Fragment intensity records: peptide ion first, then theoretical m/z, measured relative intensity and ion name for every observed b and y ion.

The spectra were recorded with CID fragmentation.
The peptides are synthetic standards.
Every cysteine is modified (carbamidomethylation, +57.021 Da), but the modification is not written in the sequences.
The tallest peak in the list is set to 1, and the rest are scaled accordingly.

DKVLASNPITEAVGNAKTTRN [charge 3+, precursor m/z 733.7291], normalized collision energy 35
244.129  0.045 [b2]
246.132  0.012 [y4^2]
264.163  0.004 [b5^2]
289.162  0.007 [y2]
310.180  0.007 [y5^2]
343.198  0.075 [b3]
390.210  0.012 [y3]
413.227  0.010 [b8^2]
431.230  0.013 [y8^2]
456.282  0.064 [b4]
480.765  0.018 [y9^2]
491.257  0.060 [y4]
516.283  0.027 [y10^2]
520.293  0.014 [b10^2]
527.319  0.059 [b5]
580.805  0.027 [y11^2]
614.351  0.038 [b6]
619.352  0.214 [y5]
620.333  0.070 [b12^2]
631.328  0.059 [y12^2]
690.389  0.115 [y6]
698.378  0.049 [b14^2]
728.394  0.003 [b7]
736.397  0.019 [y14^2]
755.399  0.015 [b15^2]
790.918  0.027 [b16^2]
793.418  0.122 [y15^2]
804.432  0.043 [y7]
825.446  0.019 [b8]
836.934  0.272 [y16^2]
861.454  0.125 [y8]
872.453  0.608 [y17^2]
905.489  0.023 [b18^2]
928.995  1.000 [y18^2]
938.531  0.016 [b9]
960.522  0.065 [y9]
978.529  0.649 [y19^2]
1031.559  0.036 [y10]
1034.063  0.044 [b20^2]
1039.578  0.013 [b10]
1042.577  0.011 [y20^2]
1160.602  0.019 [y11]
1168.621  0.010 [b11]
1239.658  0.017 [b12]
1261.650  0.021 [y12]
1338.726  0.007 [b13]
1374.734  0.001 [y13]
1395.748  0.001 [b14]
1471.786  0.010 [y14]
1509.791  0.001 [b15]
1585.829  0.001 [y15]
1672.861  0.001 [y16]
1743.898  0.001 [y17]

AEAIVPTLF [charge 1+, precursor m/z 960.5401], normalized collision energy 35
272.124  0.005 [b3]
279.170  0.016 [y2]
380.218  0.007 [y3]
385.208  0.027 [b4]
477.271  1.000 [y4]
484.277  0.123 [b5]
576.339  0.104 [y5]
581.329  0.014 [b6]
682.377  0.087 [b7]
689.423  0.022 [y6]
760.460  0.021 [y7]
795.461  0.738 [b8]

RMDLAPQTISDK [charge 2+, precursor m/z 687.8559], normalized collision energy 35
262.140  0.095 [y2]
288.149  0.061 [b2]
346.185  0.003 [y6^2]
349.172  0.388 [y3]
403.176  0.577 [b3]
406.708  0.023 [b7^2]
430.230  0.014 [y8^2]
457.232  0.096 [b8^2]
462.256  0.147 [y4]
513.774  0.040 [b9^2]
516.260  0.173 [b4]
557.290  0.073 [b10^2]
563.304  0.194 [y5]
587.297  1.000 [b5]
614.803  0.039 [b11^2]
684.350  0.004 [b6]
788.415  0.644 [y7]
812.408  0.298 [b7]
859.452  0.131 [y8]
913.456  0.328 [b8]
972.536  0.666 [y9]
1026.540  0.728 [b9]
1087.563  0.061 [y10]
1113.572  0.257 [b10]
1218.604  0.075 [y11]
1228.599  0.631 [b11]

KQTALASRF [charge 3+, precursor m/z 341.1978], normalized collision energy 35
129.084  0.022 [b2^2]
166.086  0.055 [y1]
205.113  0.029 [y3^2]
215.126  0.084 [b4^2]
240.632  0.413 [y4^2]
257.161  0.003 [b2]
271.668  0.354 [b5^2]
297.174  0.262 [y5^2]
307.187  0.329 [b6^2]
322.187  0.018 [y2]
332.692  0.145 [y6^2]
350.703  0.028 [b7^2]
358.208  0.042 [b3]
383.216  0.011 [y7^2]
409.219  0.515 [y3]
429.246  0.915 [b4]
447.246  0.008 [y8^2]
480.257  1.000 [y4]
542.330  0.354 [b5]
593.341  0.096 [y5]
613.367  0.021 [b6]

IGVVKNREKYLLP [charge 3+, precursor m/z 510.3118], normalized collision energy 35
171.113  0.004 [b2]
229.155  0.008 [y2]
249.176  0.001 [b5^2]
270.181  0.009 [b3]
306.197  0.001 [b6^2]
317.202  0.001 [y5^2]
342.239  0.001 [y3]
369.250  0.006 [b4]
384.248  0.002 [b7^2]
448.769  0.003 [b8^2]
459.774  0.003 [y7^2]
497.345  0.003 [b5]
505.302  0.001 [y4]
512.817  0.001 [b9^2]
516.795  0.004 [y8^2]
580.843  0.019 [y9^2]
594.348  0.012 [b10^2]
611.388  0.001 [b6]
630.377  0.024 [y10^2]
633.397  0.003 [y5]
650.890  0.130 [b11^2]
679.911  0.035 [y11^2]
707.432  0.919 [b12^2]
708.422  1.000 [y12^2]
762.440  0.001 [y6]
767.489  0.001 [b7]
896.531  0.004 [b8]
918.541  0.004 [y7]
1024.626  0.001 [b9]
1032.584  0.001 [y8]
1187.690  0.001 [b10]
1300.774  0.001 [b11]

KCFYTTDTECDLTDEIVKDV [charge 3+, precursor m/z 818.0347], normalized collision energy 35
233.113  0.012 [y2]
287.184  0.008 [y5^2]
289.133  0.005 [b2]
300.136  0.024 [b4^2]
361.208  0.183 [y3]
401.184  0.015 [b6^2]
409.219  0.013 [y7^2]
436.201  0.024 [b3]
458.697  0.037 [b7^2]
460.277  0.069 [y4]
509.221  0.022 [b8^2]
516.285  0.046 [y9^2]
573.361  0.082 [y5]
599.265  0.037 [b4]
700.312  0.598 [b5]
702.403  0.262 [y6]
711.271  0.109 [b11^2]
718.335  0.251 [y12^2]
767.813  0.221 [b12^2]
768.859  0.352 [y13^2]
801.360  0.218 [b6]
826.372  0.014 [y14^2]
875.850  0.086 [b14^2]
916.387  0.043 [b7]
918.478  0.118 [y8]
927.420  0.077 [y16^2]
940.372  0.102 [b15^2]
996.914  0.185 [b16^2]
1008.951  0.071 [y17^2]
1017.435  0.107 [b8]
1031.562  0.060 [y9]
1046.448  0.971 [b17^2]
1110.495  0.799 [b18^2]
1146.477  0.045 [b9]
1146.589  0.045 [y10]
1162.501  0.038 [y19^2]
1168.009  1.000 [b19^2]
1306.508  0.021 [b10]
1306.620  0.021 [y11]
1421.535  0.008 [b11]
1534.619  0.009 [b12]
1536.710  0.002 [y13]
1750.693  0.002 [b14]
1752.784  0.002 [y15]